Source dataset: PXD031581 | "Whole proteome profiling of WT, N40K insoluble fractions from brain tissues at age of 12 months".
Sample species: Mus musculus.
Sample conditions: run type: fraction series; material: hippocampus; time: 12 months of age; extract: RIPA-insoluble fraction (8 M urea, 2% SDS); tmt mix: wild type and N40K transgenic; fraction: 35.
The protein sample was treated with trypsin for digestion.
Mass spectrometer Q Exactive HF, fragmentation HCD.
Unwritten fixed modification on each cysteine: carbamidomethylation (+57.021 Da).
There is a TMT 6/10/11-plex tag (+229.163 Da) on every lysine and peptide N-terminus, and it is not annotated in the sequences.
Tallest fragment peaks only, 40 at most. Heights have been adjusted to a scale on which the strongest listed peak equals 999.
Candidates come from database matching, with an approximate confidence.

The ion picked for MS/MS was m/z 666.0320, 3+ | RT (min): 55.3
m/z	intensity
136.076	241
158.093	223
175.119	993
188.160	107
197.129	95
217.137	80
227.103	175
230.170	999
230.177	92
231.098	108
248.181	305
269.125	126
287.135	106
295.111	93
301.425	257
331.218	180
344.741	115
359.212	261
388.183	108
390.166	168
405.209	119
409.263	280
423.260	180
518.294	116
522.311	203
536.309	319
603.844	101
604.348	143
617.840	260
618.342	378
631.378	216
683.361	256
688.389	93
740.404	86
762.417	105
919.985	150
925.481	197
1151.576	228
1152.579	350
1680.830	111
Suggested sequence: EKEPEYMLLTER
Est. probability: 0.99
Could also be: n/a
Mods: only the fixed ones
Molecular formula: C83[13C]8H148N18[15N]2O27S
Explained intensity: 69%
Protein match: Double-stranded RNA-binding protein Staufen homolog 1 (Stau1, Q9Z108)
Protein positions: 210-221
Organism: Mus musculus
Observed mass: 1995.074 Da
Residues the ladder does not order: K2-E3, P4-E5, T10-E11
Explained peaks: [(136.076, "immonium Y"), (158.093, "y1-NH3"), (175.119, "y1"), (227.103, "int EP"), (230.170, "cleaved tag"), (231.098, "int TE"), (287.135, "y2-NH3"), (295.111, "int YM"), (331.218, "a1"), (359.212, "b1"), (388.183, "y3-NH3"), (390.166, "int PEY"), (405.209, "y3"), (423.260, "b3(2+)"), (518.294, "y4"), (536.309, "b5(2+)"), (617.840, "b6(2+)"), (618.342, "b6(2+)+i"), (631.378, "y5"), (683.361, "b7(2+)"), (762.417, "y6"), (925.481, "y7"), (1151.576, "y9")]